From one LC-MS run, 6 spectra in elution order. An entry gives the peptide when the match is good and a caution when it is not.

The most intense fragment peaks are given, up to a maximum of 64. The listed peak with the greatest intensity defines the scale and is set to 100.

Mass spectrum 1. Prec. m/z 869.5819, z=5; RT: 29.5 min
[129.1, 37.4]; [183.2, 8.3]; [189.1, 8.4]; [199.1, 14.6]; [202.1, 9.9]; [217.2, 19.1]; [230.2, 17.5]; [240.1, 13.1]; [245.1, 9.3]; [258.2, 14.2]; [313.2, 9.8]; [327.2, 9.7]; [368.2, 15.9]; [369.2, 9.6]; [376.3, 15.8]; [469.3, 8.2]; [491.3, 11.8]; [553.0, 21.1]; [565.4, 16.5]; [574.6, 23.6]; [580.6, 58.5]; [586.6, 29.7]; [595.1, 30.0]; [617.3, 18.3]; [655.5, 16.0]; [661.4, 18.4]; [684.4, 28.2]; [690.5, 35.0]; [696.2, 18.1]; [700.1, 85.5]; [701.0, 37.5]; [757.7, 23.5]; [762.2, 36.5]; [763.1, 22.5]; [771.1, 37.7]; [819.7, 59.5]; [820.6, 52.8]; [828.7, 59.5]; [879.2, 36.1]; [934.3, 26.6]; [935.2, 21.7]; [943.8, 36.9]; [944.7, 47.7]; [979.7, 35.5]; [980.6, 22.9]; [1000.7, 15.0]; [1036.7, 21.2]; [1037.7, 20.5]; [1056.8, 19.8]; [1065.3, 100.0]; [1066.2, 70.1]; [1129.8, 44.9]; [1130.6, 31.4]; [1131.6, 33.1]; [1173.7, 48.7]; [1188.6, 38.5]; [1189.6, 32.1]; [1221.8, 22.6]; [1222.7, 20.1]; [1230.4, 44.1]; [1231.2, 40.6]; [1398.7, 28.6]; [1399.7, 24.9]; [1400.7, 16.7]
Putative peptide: QEKPVNGEDKGDSGVDTQNSEGNADEEDPLGPNCYYDKTK picked at isotope +1
Assignment confidence: 30%
Lower-ranked matches: QEKPVNGEDKGDSGVDTQNSEGN(+0.98)ADEEDPLGPNCYYDKTK, 25%; QEKPVN(+0.98)GEDKGDSGVDTQNSEGNADEEDPLGPNCYYDKTK, 10%; QEKPVNGEDKGDSGVDTQN(+0.98)SEGNADEEDPLGPNCYYDKTK, 10%
Neutral mass: 4342.873 Da (M+1 peak)
Matched peaks (best match): y1-H2O at 129.1 | a2 or y2-H2O at 230.2 | b2-H2O at 240.1 | b2 at 258.2 | b3-H2O at 368.2 | y3 at 376.3 | y4 at 491.3 | b5-NH3 at 565.4 | y10 2+ at 595.1 | b6 or b20 3+ at 696.2 | y12 2+ at 700.1 | y13 2+ at 757.7 | b15 2+ at 771.1 | b16 2+ at 828.7 | b17 2+ at 879.2 | y18 2+ at 1036.7 | y20 2+ at 1129.8 | y9 at 1131.6 | y10 at 1188.6 | y10 13C at 1189.6 | y22 2+ at 1230.4 | y12 at 1398.7 | y12 13C at 1399.7

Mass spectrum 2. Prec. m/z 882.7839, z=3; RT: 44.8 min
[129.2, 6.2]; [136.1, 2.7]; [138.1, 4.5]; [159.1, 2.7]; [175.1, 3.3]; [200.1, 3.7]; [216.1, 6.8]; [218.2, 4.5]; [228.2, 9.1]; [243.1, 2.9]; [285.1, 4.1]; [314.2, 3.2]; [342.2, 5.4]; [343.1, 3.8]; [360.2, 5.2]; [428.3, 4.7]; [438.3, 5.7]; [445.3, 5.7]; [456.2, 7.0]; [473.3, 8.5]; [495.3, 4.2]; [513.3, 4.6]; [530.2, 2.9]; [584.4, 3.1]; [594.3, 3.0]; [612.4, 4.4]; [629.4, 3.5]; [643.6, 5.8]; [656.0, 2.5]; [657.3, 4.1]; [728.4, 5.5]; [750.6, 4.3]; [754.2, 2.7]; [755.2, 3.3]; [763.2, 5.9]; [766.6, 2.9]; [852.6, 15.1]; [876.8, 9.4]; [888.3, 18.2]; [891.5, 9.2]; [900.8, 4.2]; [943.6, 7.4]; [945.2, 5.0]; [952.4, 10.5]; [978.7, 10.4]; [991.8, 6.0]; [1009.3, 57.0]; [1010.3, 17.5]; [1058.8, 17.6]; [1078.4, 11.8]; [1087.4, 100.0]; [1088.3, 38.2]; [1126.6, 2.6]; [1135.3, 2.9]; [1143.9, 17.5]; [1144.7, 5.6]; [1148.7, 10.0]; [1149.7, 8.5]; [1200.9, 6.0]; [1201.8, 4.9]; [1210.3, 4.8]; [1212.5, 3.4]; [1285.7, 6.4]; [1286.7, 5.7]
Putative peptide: GSTNLGVNQ(+0.98)AGFTLHSAVYAARPDAK
Assignment confidence: 55%
Lower-ranked matches: GSTNLGVN(+0.98)QAGFTLHSAVYAARPDAK, 25%; GSTNLGVNQAGFTLHSAVYAARPDAK picked at isotope +1, 10%
Neutral mass: 2645.330 Da
Matched peaks (best match): y1-H2O at 129.2 | Y immonium at 136.1 | b3-H2O at 228.2 | b4-H2O at 342.2 | b4 at 360.2 | a5 at 445.3 | b5-NH3 at 456.2 | b5 at 473.3 | b6-NH3 at 513.3 | b6 at 530.2 | b7-NH3 at 612.4 | b7 at 629.4 | y12 2+ at 643.6 | y7 at 728.4 | y14 2+ at 750.6 | y16 2+ at 852.6 | prec-H2O 3+ at 876.8 | y17 2+ at 888.3 | y8 at 891.5 | y18 2+ at 952.4 | y19 2+ at 1009.3 | y20 2+ at 1058.8 | y21 2+ at 1087.4 | y22 2+ at 1143.9 | y11 at 1148.7 | y11 13C at 1149.7 | y12 at 1285.7 | y12 13C at 1286.7

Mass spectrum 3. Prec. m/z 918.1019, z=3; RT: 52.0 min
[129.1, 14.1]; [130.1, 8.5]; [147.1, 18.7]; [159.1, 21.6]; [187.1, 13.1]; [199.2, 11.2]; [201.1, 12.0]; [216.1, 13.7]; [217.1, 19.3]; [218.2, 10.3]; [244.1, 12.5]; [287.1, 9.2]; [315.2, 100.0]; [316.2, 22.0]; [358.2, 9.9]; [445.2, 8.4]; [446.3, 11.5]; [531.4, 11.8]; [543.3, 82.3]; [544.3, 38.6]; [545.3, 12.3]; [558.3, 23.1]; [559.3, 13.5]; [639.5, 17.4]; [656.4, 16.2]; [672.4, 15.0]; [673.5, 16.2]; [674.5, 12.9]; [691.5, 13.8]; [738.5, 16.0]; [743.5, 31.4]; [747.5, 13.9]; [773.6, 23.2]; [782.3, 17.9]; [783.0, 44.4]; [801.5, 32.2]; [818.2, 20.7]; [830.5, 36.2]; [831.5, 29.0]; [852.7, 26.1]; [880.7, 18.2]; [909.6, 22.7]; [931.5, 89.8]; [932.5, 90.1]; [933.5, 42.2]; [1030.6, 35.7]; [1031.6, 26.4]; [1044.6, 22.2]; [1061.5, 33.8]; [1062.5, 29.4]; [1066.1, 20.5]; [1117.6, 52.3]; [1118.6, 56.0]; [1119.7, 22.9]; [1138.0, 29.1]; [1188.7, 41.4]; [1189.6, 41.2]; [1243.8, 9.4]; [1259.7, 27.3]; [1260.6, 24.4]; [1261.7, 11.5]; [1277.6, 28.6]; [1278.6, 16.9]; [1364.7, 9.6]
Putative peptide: SRNSINEMESESQAASVTSSLPMPAK picked at isotope +1
Assignment confidence: 85%
Mods: none; Calculated mass: 2750.2851 Da; Neutral mass: 2751.284 Da (M+1 peak); Residues the ladder does not order: S1-R2, S10-E11, Q13-A14
Matched peaks: y1-H2O at 129.1 | y1 at 147.1 | a2 at 216.1 | y2 at 218.2 | b2 at 244.1 | y3 at 315.2 | b3 at 358.2 | b4 at 445.2 | y4 at 446.3 | b9 2+ at 531.4 | y5 at 543.3 | y5 13C at 544.3 | b5 at 558.3 | b11 2+ at 639.5 | y6 at 656.4 | b6 at 672.4 | y7 at 743.5 | b14-H2O 2+ at 773.6 | b14 2+ at 782.3 | b7 at 801.5 | b15 2+ at 818.2 | y8 at 830.5 | y9 at 931.5 | b8 at 932.5 | b8 13C at 933.5 | y10 at 1030.6 | y10 13C at 1031.6 | b9 at 1061.5 | y11 at 1117.6 | y12 at 1188.7 | y13 or b11-H2O at 1259.7 | b11 at 1277.6 | b11 13C at 1278.6 | b12 at 1364.7

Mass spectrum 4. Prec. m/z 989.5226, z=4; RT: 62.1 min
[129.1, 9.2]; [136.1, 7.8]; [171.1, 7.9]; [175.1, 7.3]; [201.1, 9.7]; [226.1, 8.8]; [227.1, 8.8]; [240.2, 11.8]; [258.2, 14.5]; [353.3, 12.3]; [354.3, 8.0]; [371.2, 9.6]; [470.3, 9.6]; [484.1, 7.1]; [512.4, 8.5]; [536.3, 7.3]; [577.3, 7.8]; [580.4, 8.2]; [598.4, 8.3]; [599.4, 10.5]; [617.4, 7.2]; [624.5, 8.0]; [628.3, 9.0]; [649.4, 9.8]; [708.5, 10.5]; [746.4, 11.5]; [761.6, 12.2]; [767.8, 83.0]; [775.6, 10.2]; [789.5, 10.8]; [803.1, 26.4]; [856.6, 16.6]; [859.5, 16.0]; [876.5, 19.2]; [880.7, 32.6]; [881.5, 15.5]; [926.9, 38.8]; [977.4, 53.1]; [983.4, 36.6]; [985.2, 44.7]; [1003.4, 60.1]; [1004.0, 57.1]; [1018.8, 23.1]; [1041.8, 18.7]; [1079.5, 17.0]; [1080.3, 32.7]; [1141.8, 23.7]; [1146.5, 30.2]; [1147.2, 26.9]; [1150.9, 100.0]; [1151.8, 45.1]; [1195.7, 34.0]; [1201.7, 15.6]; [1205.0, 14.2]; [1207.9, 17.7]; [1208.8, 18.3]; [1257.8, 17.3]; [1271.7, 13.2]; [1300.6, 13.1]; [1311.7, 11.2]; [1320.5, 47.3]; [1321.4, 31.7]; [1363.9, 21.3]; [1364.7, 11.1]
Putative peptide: AVSLFSLNDPALSPEIPPAHSPVHSHLSLERGPQTPR picked at isotope +1
Assignment confidence: 85%
Mods: none; Calculated mass: 3953.0548 Da; Neutral mass: 3954.061 Da (M+1 peak); Residues the ladder does not order: A1-V2, S6-N8, P10-L12, E15-I16, P17-G32, P33-P36
Matched peaks: b2 at 171.1 | y1 at 175.1 | b3-H2O at 240.2 | b3 at 258.2 | b4-H2O at 353.3 | b4 at 371.2 | y4-NH3 at 484.1 | a6 at 577.3 | y5-H2O at 580.4 | y5 at 598.4 | y21 3+ at 767.8 | y24 3+ at 880.7 | prec-H2O 4+ at 985.2 | y28 3+ at 1003.4 | y29 3+ at 1041.8 | y21-H2O 2+ at 1141.8 | y32 3+ at 1146.5 | y21 2+ at 1150.9 | y33 3+ at 1195.7 | y23 2+ at 1271.7 | y24 2+ at 1320.5 | y25 2+ at 1363.9

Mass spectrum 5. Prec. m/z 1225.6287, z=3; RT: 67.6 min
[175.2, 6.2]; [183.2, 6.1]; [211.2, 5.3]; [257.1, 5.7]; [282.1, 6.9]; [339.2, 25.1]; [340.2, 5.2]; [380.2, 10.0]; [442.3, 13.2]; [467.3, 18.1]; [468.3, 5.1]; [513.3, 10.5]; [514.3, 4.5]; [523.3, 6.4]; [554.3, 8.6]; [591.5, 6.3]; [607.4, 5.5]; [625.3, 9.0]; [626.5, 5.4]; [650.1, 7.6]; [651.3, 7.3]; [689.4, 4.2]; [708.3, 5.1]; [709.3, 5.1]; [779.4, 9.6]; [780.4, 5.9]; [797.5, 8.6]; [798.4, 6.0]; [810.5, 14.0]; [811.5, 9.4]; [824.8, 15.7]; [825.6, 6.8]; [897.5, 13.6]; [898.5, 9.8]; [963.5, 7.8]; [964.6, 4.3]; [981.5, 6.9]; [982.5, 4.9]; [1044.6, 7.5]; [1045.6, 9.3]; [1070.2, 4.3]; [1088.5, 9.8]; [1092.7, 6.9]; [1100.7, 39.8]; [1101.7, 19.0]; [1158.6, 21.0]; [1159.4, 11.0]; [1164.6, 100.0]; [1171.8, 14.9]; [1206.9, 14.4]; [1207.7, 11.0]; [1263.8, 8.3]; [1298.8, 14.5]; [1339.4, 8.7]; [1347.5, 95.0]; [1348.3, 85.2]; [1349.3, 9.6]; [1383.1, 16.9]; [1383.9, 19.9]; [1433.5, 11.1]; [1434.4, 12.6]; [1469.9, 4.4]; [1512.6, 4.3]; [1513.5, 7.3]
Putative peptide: LAPLQQSATAPALATGCSSGSNPQIQ(+0.98)HFSPTVAPAVR
Assignment confidence: 45%
Lower-ranked matches: LAPLQQSATAPALATGCSSGSNPQ(+0.98)IQHFSPTVAPAVR, 30%; LAPLQQSATAPALATGCSSGSN(+0.98)PQIQHFSPTVAPAVR, 15%
Neutral mass: 3673.864 Da
Matched peaks (best match): y1 at 175.2 | b3 at 282.1 | y4 at 442.3 | y5 at 513.3 | y5 13C at 514.3 | b5 at 523.3 | y11 2+ at 591.5 | y8 at 810.5 | y8 13C at 811.5 | y9 at 897.5 | y9 13C at 898.5 | b10-H2O at 963.5 | b10 at 981.5 | b10 13C at 982.5 | y10 at 1044.6 | y21 2+ at 1092.7 | y35 3+ or y11-NH3 at 1164.6 | y23 2+ at 1171.8 | y24 2+ at 1206.9 | y25 2+ at 1263.8 | y27 2+ at 1347.5 | y28 2+ at 1383.1 | b29 2+ or y29 2+ at 1433.5

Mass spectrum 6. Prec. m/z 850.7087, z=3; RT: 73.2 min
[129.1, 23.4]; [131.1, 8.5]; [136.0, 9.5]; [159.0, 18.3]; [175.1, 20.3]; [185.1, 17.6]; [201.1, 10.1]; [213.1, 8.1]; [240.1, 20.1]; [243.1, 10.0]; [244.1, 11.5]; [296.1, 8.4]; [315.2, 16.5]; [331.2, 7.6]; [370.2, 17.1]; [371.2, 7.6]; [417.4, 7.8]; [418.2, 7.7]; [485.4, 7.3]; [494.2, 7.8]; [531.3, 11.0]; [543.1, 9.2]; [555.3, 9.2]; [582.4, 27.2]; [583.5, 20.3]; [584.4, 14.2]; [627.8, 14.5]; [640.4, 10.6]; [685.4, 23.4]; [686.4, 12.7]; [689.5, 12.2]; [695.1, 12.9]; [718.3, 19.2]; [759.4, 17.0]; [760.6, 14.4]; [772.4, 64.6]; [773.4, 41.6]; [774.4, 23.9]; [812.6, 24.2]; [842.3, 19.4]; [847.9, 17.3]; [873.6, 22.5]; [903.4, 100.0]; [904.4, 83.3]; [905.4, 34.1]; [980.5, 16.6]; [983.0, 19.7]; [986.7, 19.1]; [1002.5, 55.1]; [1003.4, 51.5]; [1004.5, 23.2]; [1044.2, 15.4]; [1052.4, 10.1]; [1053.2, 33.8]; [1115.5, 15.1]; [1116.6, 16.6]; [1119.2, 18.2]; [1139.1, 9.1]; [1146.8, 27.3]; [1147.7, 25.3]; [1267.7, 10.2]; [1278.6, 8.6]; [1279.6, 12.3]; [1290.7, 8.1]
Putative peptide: GSLGMDQGDDKSNELVMSCPYFR picked at isotope +1
Assignment confidence: 95%
Mods: none; Calculated mass: 2548.1032 Da; Neutral mass: 2549.104 Da (M+1 peak); Residues the ladder does not order: G1-L3, D6-E14, Y21-F22
Matched peaks: Y immonium at 136.0 | y1 at 175.1 | b3-H2O at 240.1 | y3 2+ at 243.1 | b4 at 315.2 | y3 at 485.4 | y4 at 582.4 | y5 at 685.4 | y5 13C at 686.4 | y6 at 772.4 | y6 13C at 773.4 | y7 at 903.4 | y8 at 1002.5 | y18 2+ at 1052.4 | y9 at 1115.5 | y20 2+ at 1146.8

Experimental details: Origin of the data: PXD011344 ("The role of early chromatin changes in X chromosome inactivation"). Source species: Mus musculus. Recorded for this sample: strain: TX1072 female embryonic stem cell line or derived clone; material: embryonic stem cell nuclear extract; extract: anti-FLAG immunoprecipitation, on-bead digest. Peptides were generated by digestion with trypsin. MS instrument: Orbitrap Fusion | fragmentation: HCD. Fragment masses are of low resolution, good to about 0.5 m/z.